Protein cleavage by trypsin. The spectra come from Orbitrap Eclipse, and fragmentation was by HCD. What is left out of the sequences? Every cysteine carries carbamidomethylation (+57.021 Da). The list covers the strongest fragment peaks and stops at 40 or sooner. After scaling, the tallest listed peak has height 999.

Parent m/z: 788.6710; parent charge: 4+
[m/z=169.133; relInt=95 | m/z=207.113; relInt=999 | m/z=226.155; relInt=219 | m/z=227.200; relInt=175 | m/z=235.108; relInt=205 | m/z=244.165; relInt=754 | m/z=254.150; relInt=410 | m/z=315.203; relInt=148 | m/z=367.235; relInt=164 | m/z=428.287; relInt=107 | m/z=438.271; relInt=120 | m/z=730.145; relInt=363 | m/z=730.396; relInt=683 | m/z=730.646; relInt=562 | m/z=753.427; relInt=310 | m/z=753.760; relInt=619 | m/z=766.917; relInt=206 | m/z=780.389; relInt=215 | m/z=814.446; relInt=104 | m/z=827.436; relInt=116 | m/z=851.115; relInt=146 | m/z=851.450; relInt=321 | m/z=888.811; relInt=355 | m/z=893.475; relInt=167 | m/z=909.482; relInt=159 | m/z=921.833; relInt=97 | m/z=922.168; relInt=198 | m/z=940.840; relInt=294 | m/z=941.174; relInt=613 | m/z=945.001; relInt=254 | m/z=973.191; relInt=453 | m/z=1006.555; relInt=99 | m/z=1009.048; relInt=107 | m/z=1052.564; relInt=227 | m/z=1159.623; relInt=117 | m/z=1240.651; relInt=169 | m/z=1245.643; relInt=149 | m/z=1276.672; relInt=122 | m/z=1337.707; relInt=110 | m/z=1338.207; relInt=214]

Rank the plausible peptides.
SFPGVLAYNVSKAAVDQFTRCVALELAPK
P(correct): 99%

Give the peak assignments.
207.113: a2+, 226.155: y2-H2O+, 235.108: b2+, 244.165: y2+, 254.150: int PGV, 315.203: y3+, 367.235: int PGVL, 428.287: y4+, 438.271: int PGVLA, 730.145: y27++++, 730.396: y27++++ isotope, 730.646: y27++++ 2nd isotope, 766.917: y13++, 827.436: y22+++, 851.115: y23+++, 851.450: y23+++ isotope, 888.811: y24+++, 909.482: y16++, 921.833: y25+++, 922.168: y25+++ isotope, 940.840: y26+++, 941.174: y26+++ isotope, 945.001: y17++, 973.191: y27+++, 1009.048: y18++, 1052.564: y19++, 1240.651: y22++